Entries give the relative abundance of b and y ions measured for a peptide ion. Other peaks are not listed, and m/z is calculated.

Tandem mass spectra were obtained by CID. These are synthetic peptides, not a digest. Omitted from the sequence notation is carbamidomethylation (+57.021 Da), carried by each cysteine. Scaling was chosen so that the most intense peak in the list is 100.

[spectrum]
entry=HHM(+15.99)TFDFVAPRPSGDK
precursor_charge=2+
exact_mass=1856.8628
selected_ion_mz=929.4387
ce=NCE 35
MZ|Abund|Annotation
275.125|12.5|b(2)
414.222|3.1|y(8)++
503.246|6.2|y(5)
756.400|9.4|y(7)
770.362|3.1|b(13)++
785.304|31.2|b(6)
798.872|9.4|b(14)++
827.437|37.5|y(8)
856.386|100.0|b(15)++
860.909|56.2|y(15)++
1031.440|9.4|b(8)
1073.574|37.5|y(10)
1102.477|12.5|b(9)
1188.601|12.5|y(11)
1335.669|12.5|y(12)
1355.631|3.1|b(11)
1436.717|18.8|y(13)
1583.752|28.1|y(14)
1711.765|3.1|b(15)

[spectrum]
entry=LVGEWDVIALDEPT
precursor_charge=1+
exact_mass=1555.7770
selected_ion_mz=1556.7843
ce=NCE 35
MZ|Abund|Annotation
585.303|1.0|b(5)
700.330|6.0|b(6)
758.393|2.0|y(7)
799.398|10.0|b(7)
857.461|1.0|y(8)
912.483|23.0|b(8)
983.520|26.0|b(9)
1096.604|30.0|b(10)
1158.568|1.0|y(10)
1211.631|30.0|b(11)
1340.673|100.0|b(12)
1344.632|2.0|y(12)
1437.726|4.0|b(13)

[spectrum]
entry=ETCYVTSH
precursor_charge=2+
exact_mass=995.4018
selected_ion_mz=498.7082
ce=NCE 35
MZ|Abund|Annotation
156.077|21.0|y(1)
231.098|3.0|b(2)
243.109|24.0|y(2)
344.156|100.0|y(3)
383.663|26.0|y(6)++
391.128|4.0|b(3)
434.187|7.0|y(7)++
443.225|56.0|y(4)
554.192|2.0|b(4)
606.288|25.0|y(5)
653.260|4.0|b(5)
754.308|2.0|b(6)
766.319|7.0|y(6)
841.340|9.0|b(7)

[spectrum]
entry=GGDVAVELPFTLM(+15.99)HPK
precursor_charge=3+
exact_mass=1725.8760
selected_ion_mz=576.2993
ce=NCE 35
MZ|Abund|Annotation
230.077|8.0|b(3)
329.146|13.0|b(4)
371.699|3.0|y(6)++
400.183|13.0|b(5)
493.760|3.0|y(8)++
499.251|7.0|b(6)
550.302|8.0|y(9)++
614.823|16.0|y(10)++
628.294|2.0|b(7)
664.358|73.0|y(11)++
699.876|100.0|y(12)++
749.410|20.0|y(13)++
806.924|11.0|y(14)++
986.513|1.0|y(8)

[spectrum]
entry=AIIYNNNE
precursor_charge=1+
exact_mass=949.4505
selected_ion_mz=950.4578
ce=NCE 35
MZ|Abund|Annotation
298.213|3.0|b(3)
376.146|9.0|y(3)
461.276|7.0|b(4)
490.189|38.0|y(4)
575.319|18.0|b(5)
653.253|100.0|y(5)
689.362|30.0|b(6)
766.337|74.0|y(6)
803.405|45.0|b(7)

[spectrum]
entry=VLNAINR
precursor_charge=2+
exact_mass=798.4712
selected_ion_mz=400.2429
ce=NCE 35
MZ|Abund|Annotation
175.119|5.0|y(1)
213.160|38.0|b(2)
289.162|6.0|y(2)
294.167|4.0|y(5)++
327.203|11.0|b(3)
350.709|5.0|y(6)++
473.283|16.0|y(4)
511.324|3.0|b(5)
587.326|100.0|y(5)
625.367|1.0|b(6)
700.410|3.0|y(6)

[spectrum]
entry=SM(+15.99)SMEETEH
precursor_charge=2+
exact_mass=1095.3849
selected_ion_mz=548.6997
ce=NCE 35
MZ|Abund|Annotation
235.075|30.0|b(2)
258.108|4.0|y(4)++
285.119|2.0|y(2)
322.107|9.0|b(3)
386.167|12.0|y(3)
431.666|1.0|y(7)++
453.147|8.0|b(4)
505.184|7.0|y(8)++
515.210|14.0|y(4)
582.190|6.0|b(5)
644.252|33.0|y(5)
711.232|3.0|b(6)
775.293|19.0|y(6)
812.280|1.0|b(7)
862.325|100.0|y(7)
941.323|2.0|b(8)

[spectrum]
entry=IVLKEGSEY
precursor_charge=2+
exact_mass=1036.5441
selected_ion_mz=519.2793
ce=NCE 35
MZ|Abund|Annotation
182.081|11.0|y(1)
213.160|31.0|b(2)
311.124|1.0|y(2)
326.244|4.0|b(3)
364.221|1.0|b(7)++
413.203|3.0|y(7)++
428.742|8.0|b(8)++
454.339|3.0|b(4)
455.177|3.0|y(4)
462.737|3.0|y(8)++
583.381|2.0|b(5)
584.220|3.0|y(5)
640.403|2.0|b(6)
712.315|12.0|y(6)
727.435|3.0|b(7)
825.399|100.0|y(7)
856.477|18.0|b(8)
924.467|4.0|y(8)

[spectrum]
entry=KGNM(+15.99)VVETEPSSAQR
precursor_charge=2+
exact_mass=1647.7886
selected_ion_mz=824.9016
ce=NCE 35
MZ|Abund|Annotation
546.270|4.2|b(5)
645.331|100.0|y(6)
774.374|29.2|y(7)
875.422|41.7|y(8)
1004.472|75.0|b(9)
1103.533|50.0|y(10)
1202.601|16.7|y(11)
1520.701|4.2|y(14)

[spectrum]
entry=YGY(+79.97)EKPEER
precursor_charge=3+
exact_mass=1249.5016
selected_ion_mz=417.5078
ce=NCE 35
MZ|Abund|Annotation
175.119|4.0|y(1)
217.106|6.0|y(3)++
221.092|3.0|b(2)
265.632|16.0|y(4)++
304.162|8.0|y(2)
329.680|3.0|y(5)++
361.133|1.0|b(5)++
394.201|3.0|y(6)++
409.660|1.0|b(6)++
433.204|3.0|y(3)
464.122|3.0|b(3)
474.181|1.0|b(7)++
515.716|28.0|y(7)++
530.257|20.0|y(4)
538.702|2.0|b(8)++
544.226|100.0|y(8)++
593.164|5.0|b(4)
658.352|1.0|y(5)
721.259|2.0|b(5)

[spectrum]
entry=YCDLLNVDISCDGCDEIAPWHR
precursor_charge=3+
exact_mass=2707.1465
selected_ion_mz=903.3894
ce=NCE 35
MZ|Abund|Annotation
324.101|6.0|b(2)
439.128|10.0|b(3)
454.741|1.0|y(7)++
498.257|1.0|y(3)
552.212|5.0|b(4)
592.269|1.0|y(9)++
595.310|16.0|y(4)
620.780|3.0|y(10)++
665.296|7.0|b(5)
666.347|13.0|y(5)
678.294|3.0|y(11)++
758.309|5.0|y(12)++
779.339|9.0|b(6)
801.825|18.0|y(13)++
858.367|8.0|y(14)++
878.408|9.0|b(7)
908.474|2.0|y(7)
915.880|16.0|y(15)++
993.435|3.0|b(8)
1022.436|68.0|y(17)++
1023.501|20.0|y(8)
1078.978|52.0|y(18)++
1106.519|4.0|b(9)
1135.520|19.0|y(19)++
1183.531|2.0|y(9)
1193.551|100.0|b(10)
1240.553|5.0|y(10)
1267.525|2.0|b(21)++
1273.049|2.0|y(21)++
1355.580|1.0|y(11)
1468.608|1.0|b(12)

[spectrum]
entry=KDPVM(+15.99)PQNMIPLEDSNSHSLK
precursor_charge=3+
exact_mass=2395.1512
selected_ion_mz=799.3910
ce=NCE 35
MZ|Abund|Annotation
244.129|1.0|b(2)
347.229|3.0|y(3)
386.701|2.0|y(7)++
440.250|2.0|b(4)
444.215|1.0|y(8)++
463.724|8.0|b(8)++
484.288|2.0|y(4)
508.736|2.0|y(9)++
529.244|33.0|b(9)++
565.278|3.0|y(10)++
571.320|7.0|y(5)
585.786|21.0|b(10)++
587.286|14.0|b(5)
613.804|93.0|y(11)++
634.312|8.0|b(11)++
670.346|7.0|y(12)++
684.339|8.0|b(6)
685.363|5.0|y(6)
690.854|4.0|b(12)++
735.867|17.0|y(13)++
755.376|12.0|b(13)++
772.395|16.0|y(7)
792.888|2.0|y(14)++
812.397|2.0|b(7)
856.405|2.0|b(15)++
887.422|11.0|y(8)
905.444|14.0|y(16)++
913.427|12.0|b(16)++
926.440|6.0|b(8)
978.961|8.0|y(17)++
1016.464|14.0|y(9)
1025.472|6.0|b(18)++
1028.495|2.0|y(18)++
1057.480|24.0|b(9)
1068.988|5.0|b(19)++
1077.022|26.0|y(19)++
1125.530|11.0|b(20)++
1129.548|6.0|y(10)
1134.535|8.0|y(20)++
1170.565|42.0|b(10)
1226.601|100.0|y(11)
1339.685|2.0|y(12)

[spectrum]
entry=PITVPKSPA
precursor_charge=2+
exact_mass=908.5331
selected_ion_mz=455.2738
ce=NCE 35
MZ|Abund|Annotation
187.108|15.0|y(2)
201.621|5.0|y(4)++
211.144|33.0|b(2)
274.140|27.0|y(3)
299.682|3.0|y(6)++
312.192|21.0|b(3)
318.708|1.0|b(6)++
350.205|2.0|y(7)++
362.224|3.0|b(7)++
402.235|21.0|y(4)
406.747|8.0|y(8)++
410.750|64.0|b(8)++
411.260|62.0|b(4)
499.287|79.0|y(5)
598.356|19.0|y(6)
636.408|29.0|b(6)
699.404|100.0|y(7)
723.440|10.0|b(7)
812.488|2.0|y(8)
820.493|2.0|b(8)

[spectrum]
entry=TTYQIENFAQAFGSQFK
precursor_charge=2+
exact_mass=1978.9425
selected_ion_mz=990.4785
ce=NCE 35
MZ|Abund|Annotation
294.181|5.0|y(2)
422.240|8.0|y(3)
456.732|2.0|y(8)++
492.251|1.0|y(9)++
494.225|11.0|b(4)
509.272|23.0|y(4)
566.293|100.0|y(5)
607.309|14.0|b(5)
687.328|2.0|y(12)++
713.362|84.0|y(6)
736.351|14.0|b(6)
743.870|1.0|y(13)++
784.399|88.0|y(7)
807.899|9.0|y(14)++
850.394|9.0|b(7)
889.431|41.0|y(15)++
912.457|59.0|y(8)
939.955|3.0|y(16)++
983.495|50.0|y(9)
997.463|6.0|b(8)
1068.500|23.0|b(9)
1130.563|35.0|y(10)
1196.558|26.0|b(10)
1244.606|55.0|y(11)
1267.595|35.0|b(11)
1373.648|61.0|y(12)
1414.664|44.0|b(12)
1471.685|11.0|b(13)
1486.733|25.0|y(13)
1558.717|5.0|b(14)
1614.791|4.0|y(14)
1686.776|4.0|b(15)
1833.844|4.0|b(16)